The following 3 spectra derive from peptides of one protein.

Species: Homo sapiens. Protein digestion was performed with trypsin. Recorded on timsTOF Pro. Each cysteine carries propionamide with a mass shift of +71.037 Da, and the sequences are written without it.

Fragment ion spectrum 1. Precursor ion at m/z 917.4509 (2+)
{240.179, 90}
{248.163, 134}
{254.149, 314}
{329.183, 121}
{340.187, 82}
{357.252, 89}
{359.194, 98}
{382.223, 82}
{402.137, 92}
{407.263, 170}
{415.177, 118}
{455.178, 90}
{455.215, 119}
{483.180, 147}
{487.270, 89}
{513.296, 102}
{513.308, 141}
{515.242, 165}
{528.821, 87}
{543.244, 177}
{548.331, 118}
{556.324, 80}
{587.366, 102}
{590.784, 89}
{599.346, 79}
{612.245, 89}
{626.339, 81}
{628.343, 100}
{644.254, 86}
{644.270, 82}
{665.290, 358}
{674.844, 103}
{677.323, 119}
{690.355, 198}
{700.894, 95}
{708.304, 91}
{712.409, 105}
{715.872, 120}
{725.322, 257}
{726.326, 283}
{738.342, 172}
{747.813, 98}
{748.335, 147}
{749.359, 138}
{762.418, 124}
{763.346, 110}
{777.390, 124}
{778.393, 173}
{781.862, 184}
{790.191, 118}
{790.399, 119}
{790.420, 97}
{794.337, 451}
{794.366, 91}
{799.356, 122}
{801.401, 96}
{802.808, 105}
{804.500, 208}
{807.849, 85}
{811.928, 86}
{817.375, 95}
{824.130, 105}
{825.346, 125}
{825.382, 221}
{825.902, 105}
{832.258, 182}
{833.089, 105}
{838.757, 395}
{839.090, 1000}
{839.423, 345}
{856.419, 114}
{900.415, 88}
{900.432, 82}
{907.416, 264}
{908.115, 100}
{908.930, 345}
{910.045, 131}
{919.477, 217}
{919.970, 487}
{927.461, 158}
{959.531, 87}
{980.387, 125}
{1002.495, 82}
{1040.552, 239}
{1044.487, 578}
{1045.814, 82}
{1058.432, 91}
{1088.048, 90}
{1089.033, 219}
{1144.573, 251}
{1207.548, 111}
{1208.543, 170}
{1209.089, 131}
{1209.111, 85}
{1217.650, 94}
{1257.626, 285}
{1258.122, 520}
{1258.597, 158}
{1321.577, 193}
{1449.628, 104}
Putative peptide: ALSIQNYHLECNETK 99%
Labelled peaks: [(248.16, "y2"), (254.15, "b3-H2O"), (329.18, "SIQ internal"), (359.19, "y3-H2O"), (513.31, "b5"), (665.29, "y5"), (725.32, "y11++"), (781.86, "y12++"), (790.40, "b7"), (794.34, "y6"), (825.38, "y13++"), (907.42, "y7"), (908.93, "prec-NH3++"), (927.46, "b8"), (1040.55, "b9"), (1044.49, "y8"), (1207.55, "y9"), (1321.58, "y10"), (1449.63, "y11")]

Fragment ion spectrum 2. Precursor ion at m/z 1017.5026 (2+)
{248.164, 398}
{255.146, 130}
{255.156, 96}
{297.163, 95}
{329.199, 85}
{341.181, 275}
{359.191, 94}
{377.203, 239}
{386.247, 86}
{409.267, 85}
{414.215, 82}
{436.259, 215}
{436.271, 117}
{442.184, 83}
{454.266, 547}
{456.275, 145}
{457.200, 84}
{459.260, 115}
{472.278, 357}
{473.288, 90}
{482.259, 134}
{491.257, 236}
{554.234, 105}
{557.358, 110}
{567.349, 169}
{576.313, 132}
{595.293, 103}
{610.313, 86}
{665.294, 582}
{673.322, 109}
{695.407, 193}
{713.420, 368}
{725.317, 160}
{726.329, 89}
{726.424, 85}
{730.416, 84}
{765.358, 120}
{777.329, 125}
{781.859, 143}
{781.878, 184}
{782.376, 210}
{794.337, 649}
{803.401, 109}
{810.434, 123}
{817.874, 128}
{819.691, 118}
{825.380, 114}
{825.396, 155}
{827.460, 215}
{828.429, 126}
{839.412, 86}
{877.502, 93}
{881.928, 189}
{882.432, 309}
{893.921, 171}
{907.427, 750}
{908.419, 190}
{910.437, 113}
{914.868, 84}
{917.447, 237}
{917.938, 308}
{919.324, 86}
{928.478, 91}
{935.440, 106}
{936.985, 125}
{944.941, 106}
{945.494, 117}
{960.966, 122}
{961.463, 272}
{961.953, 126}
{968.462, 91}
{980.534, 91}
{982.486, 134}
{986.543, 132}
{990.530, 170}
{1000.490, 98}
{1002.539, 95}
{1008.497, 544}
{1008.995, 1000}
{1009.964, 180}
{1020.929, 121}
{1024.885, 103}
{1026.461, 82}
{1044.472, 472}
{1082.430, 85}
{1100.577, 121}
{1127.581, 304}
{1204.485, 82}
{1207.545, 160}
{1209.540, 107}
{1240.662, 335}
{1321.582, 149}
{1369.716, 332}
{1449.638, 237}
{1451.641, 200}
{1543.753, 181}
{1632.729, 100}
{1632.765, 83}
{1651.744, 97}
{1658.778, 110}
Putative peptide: LSALSIQNYHLECNETK 99%
Labelled peaks: [(248.16, "y2"), (359.19, "y3-H2O"), (377.20, "y3"), (414.22, "YHL internal"), (454.27, "b5-H2O"), (472.28, "b5"), (567.35, "b6-H2O"), (665.29, "y5"), (695.41, "b7-H2O"), (713.42, "b7"), (725.32, "y11++"), (781.86, "y12++"), (794.34, "y6"), (810.43, "b8-NH3"), (825.38, "y13++"), (827.46, "b8"), (881.93, "y14++"), (882.43, "y14++ isotope"), (893.92, "b15++"), (907.43, "y7"), (917.45, "y15++"), (935.44, "b16-H2O++"), (960.97, "y16++"), (961.46, "y16++ isotope"), (990.53, "b9"), (1008.50, "prec-H2O++"), (1009.00, "prec-NH3++"), (1026.46, "y8-H2O"), (1044.47, "y8"), (1127.58, "b10"), (1207.55, "y9"), (1240.66, "b11"), (1321.58, "y10"), (1369.72, "b12"), (1449.64, "y11"), (1543.75, "b13"), (1632.73, "y13-NH3")]

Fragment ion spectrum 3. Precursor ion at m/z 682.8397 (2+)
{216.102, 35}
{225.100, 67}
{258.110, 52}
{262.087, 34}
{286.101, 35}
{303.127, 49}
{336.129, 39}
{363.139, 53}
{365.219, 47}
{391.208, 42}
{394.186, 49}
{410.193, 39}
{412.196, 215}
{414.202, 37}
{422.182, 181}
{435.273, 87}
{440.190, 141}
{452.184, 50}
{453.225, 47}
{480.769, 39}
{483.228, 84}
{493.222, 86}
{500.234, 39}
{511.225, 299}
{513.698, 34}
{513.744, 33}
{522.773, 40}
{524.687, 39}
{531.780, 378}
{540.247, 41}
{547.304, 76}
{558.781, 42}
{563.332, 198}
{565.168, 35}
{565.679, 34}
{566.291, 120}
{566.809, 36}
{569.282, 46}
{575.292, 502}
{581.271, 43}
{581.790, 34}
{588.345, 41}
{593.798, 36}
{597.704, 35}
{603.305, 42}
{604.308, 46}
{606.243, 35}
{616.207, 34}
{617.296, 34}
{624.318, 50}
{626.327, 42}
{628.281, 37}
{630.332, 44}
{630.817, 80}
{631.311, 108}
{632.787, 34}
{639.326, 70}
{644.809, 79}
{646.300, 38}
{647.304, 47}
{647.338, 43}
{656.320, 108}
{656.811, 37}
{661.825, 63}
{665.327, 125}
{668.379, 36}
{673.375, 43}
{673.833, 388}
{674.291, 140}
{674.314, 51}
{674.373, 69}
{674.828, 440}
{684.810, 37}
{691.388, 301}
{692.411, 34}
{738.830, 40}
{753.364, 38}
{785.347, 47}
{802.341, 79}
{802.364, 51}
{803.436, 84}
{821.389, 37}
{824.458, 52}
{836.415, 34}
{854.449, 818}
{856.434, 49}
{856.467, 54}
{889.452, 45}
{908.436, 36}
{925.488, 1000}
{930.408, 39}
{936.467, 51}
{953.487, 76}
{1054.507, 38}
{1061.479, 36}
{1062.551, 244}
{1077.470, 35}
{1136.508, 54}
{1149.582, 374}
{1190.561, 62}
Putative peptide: SQSHAYQQFLR 99%
Labelled peaks: [(216.10, "b2"), (225.10, "SH internal"), (286.10, "b3-NH3"), (303.13, "b3"), (412.20, "a4"), (422.18, "b4-H2O"), (435.27, "y3"), (440.19, "b4"), (483.23, "a5"), (493.22, "b5-H2O"), (511.23, "b5"), (531.78, "y8++"), (563.33, "y4"), (566.29, "y9-H2O++"), (575.29, "y9++"), (630.82, "y10-NH3++"), (639.33, "y10++"), (646.30, "a6"), (673.83, "prec-H2O++"), (674.29, "b6"), (674.37, "y5-NH3"), (691.39, "y5"), (802.34, "b7"), (854.45, "y6"), (925.49, "y7"), (930.41, "b8"), (1062.55, "y8"), (1077.47, "b9"), (1149.58, "y9"), (1190.56, "b10")]

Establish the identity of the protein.
Spectrin beta chain, non-erythrocytic 1 (SPTBN1, Q01082).